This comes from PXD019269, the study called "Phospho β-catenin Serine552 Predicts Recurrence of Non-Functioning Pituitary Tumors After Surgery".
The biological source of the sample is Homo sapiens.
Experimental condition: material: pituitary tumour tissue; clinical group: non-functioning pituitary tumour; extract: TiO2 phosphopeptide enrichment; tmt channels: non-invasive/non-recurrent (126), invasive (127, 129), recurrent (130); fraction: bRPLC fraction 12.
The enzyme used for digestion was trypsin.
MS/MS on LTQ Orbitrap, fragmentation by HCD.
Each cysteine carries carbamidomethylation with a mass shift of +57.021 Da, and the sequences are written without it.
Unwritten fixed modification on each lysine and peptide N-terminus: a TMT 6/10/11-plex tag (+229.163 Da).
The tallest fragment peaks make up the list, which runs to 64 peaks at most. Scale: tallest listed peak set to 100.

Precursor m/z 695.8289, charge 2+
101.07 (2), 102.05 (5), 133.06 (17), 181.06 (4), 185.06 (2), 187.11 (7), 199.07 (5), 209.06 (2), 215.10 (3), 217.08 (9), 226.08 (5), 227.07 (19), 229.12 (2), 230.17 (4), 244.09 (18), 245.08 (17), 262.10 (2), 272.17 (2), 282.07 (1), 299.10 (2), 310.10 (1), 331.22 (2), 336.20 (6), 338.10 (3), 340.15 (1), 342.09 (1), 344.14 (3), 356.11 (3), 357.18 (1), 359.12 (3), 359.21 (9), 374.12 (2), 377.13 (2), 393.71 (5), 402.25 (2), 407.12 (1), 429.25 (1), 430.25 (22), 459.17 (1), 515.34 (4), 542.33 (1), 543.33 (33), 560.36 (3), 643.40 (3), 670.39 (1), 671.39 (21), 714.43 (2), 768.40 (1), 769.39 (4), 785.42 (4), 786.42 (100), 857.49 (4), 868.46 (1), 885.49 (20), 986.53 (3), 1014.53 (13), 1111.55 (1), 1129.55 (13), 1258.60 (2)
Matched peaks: 133.06 -> y1 +N | 262.10 -> y2 +E | 377.13 -> y3 +D | 359.21 -> b1 +E | 430.25 -> b2 +A | 543.33 -> b3 +L | 671.39 -> b4 +Q | 786.42 -> b5 +D | 885.49 -> b6 +V | 1014.53 -> b7 +E | 1129.55 -> b8 +D | 1258.60 -> b9 +E | 244.09 -> y2-H2O | 245.08 -> y2-NH3 | 359.12 -> y3-H2O | 768.40 -> b5-H2O | 769.39 -> b5-NH3 | 868.46 -> b6-NH3 | 1111.55 -> b8-H2O | 331.22 -> a1 | 402.25 -> a2 | 515.34 -> a3 | 643.40 -> a4 | 857.49 -> a6 | 986.53 -> a7 | 187.11 -> int DV-CO | 215.10 -> int DV | 229.12 -> int VE | 344.14 -> int DVE | 356.11 -> int EDE-H2O | 357.18 -> int LQD | 374.12 -> int EDE | 459.17 -> int DVED | 101.07 -> Imm-Q | 102.05 -> Imm-E | 230.17 -> cleaved tag
Likeliest peptide: EALQDVEDEN (0.99)
PTMs: only the fixed ones
Cleavages seen: 9 of 9
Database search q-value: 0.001
Source protein: 14-3-3 protein epsilon (YWHAE, P62258)
Protein positions: 245-254
Organism: Homo sapiens
Cleavage: one end was not made by the enzyme
Order not shown by the fragments: none